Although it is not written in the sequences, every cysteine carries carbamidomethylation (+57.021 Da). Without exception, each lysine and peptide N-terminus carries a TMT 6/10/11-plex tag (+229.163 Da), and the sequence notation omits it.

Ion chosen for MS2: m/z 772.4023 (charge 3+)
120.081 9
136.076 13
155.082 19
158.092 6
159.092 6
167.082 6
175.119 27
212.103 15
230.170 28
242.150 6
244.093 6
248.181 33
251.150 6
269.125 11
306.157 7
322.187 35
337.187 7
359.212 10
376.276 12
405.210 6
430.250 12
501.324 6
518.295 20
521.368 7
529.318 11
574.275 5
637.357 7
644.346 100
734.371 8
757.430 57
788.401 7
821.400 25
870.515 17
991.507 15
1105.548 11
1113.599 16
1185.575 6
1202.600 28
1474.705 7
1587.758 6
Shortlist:
1. EAVDLLQDPNGLSTDITER [0.99]
Elemental formula: C95[13C]4H164N25[15N]O37 | Calculated monoisotopic mass: 2314.1855 Da | Error: -0.2 ppm | Matched intensity: 70% | Backbone bonds with an ion: 14 of 18 | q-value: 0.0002 | Source protein: Leucine-rich repeat and calponin homology domain-containing protein 1 (LRCH1, Q9Y2L9) | Taxon: Homo sapiens | Neutral mass: 2314.185 Da | Stretches of unproven order: Q7-D8, G11-L12, T14-D15, T17-E18
Fragment annotation:
120.081 9 n/a
136.076 13 n/a
155.082 19 n/a
158.092 6 y1-17
159.092 6 n/a
167.082 6 n/a
175.119 27 y1
212.103 15 int. PN
230.170 28 intact tag
242.150 6 int. LQ
244.093 6 int. QD
248.181 33 n/a
251.150 6 n/a
269.125 11 int. PNG
306.157 7 n/a
322.187 35 n/a
337.187 7 n/a
359.212 10 b1
376.276 12 n/a
405.210 6 y3
430.250 12 b2
501.324 6 a3
518.295 20 y4
521.368 7 n/a
529.318 11 b3
574.275 5 n/a
637.357 7 n/a
644.346 100 b4
734.371 8 y6
757.430 57 b5
788.401 7 n/a
821.400 25 y7
870.515 17 b6
991.507 15 y9
1105.548 11 y10
1113.599 16 b8
1185.575 6 y11-17
1202.600 28 y11
1474.705 7 n/a
1587.758 6 n/a

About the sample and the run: The specimen is from Homo sapiens. Conditions of this sample: material: lung tissue; clinical group: never-smoker lung adenocarcinoma without EGFR or ALK alteration; extract: tryptic peptides, high-pH reversed-phase fraction, global proteome; fraction: 16. Peptides were produced with trypsin as the protease. Mass spectrometer: Q Exactive. Fragmentation method: HCD.